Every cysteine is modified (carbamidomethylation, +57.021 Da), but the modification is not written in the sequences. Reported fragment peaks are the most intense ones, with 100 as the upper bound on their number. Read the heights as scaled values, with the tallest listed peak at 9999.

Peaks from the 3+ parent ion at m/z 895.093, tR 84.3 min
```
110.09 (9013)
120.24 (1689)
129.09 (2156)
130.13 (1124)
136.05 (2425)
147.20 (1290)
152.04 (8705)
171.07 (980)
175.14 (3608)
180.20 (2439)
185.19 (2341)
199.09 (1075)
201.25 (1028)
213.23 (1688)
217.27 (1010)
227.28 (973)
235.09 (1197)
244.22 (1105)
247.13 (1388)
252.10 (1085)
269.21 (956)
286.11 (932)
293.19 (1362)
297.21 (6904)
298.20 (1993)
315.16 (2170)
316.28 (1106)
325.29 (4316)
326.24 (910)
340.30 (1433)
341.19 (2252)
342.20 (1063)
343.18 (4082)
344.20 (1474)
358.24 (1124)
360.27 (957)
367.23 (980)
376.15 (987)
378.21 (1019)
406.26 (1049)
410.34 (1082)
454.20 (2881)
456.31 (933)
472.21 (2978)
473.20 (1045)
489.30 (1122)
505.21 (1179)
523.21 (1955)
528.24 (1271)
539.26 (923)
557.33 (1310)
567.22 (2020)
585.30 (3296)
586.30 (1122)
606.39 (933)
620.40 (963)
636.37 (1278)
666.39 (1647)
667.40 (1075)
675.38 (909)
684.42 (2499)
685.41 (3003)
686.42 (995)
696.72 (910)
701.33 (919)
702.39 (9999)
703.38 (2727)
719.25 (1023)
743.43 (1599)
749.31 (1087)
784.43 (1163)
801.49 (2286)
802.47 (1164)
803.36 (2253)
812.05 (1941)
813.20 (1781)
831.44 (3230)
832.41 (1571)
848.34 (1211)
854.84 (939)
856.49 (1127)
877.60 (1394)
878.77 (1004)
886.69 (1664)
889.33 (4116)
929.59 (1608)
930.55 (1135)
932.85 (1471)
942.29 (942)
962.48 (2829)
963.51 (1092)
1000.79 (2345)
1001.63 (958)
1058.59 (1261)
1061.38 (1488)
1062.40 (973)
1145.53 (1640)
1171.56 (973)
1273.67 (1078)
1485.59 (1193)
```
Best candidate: (ac)-HYEIVFMVHPDQSEQVPGMIER
Probability: 90%
Modifications: acetylation on the N-terminus; Elemental formula: C119H179N31O36S2; Intensity explained: 54%; Backbone bonds with an ion: 16 of 21; Measured neutral mass: 2682.257 Da; Order not shown by the fragments: P10-D11, P17-E21
Peak assignments: 110.09 is H immonium | 120.24 is F immonium | 136.05 is Y immonium | 152.04 is a1 | 175.14 is y1 | 180.20 is b1 | 293.19 is b4++ | 315.16 is a2 | 343.18 is b2 | 454.20 is b3-H2O | 472.21 is b3 | 473.20 is b3 13C | 557.33 is a4 | 585.30 is b4 | 586.30 is b4 13C | 666.39 is b5-H2O | 684.42 is b5 or y6-H2O | 685.41 is y6-NH3 | 686.42 is y6-NH3 13C | 702.39 is y6 | 703.38 is y6 13C | 743.43 is y13++ | 784.43 is y7-NH3 | 801.49 is y7 | 802.47 is y7 13C | 812.05 is y14++ | 831.44 is b6 | 832.41 is b6 13C | 889.33 is precursor-H2O+++ | 929.59 is y8 | 930.55 is y8 13C | 942.29 is b15++ | 962.48 is b7 | 963.51 is b7 13C | 1000.79 is y17++ | 1058.59 is y9 | 1145.53 is y10 | 1171.56 is y20++ | 1273.67 is y11

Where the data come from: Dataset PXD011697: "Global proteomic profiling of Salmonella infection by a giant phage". The sample originates from Salmonella phage SPN3US. Sample conditions: material: cells; medium: M9CA medium with glucose. Protease for the digest: trypsin. MS instrument: Orbitrap Fusion Lumos. MS2 resolution: low (0.5 m/z tolerance).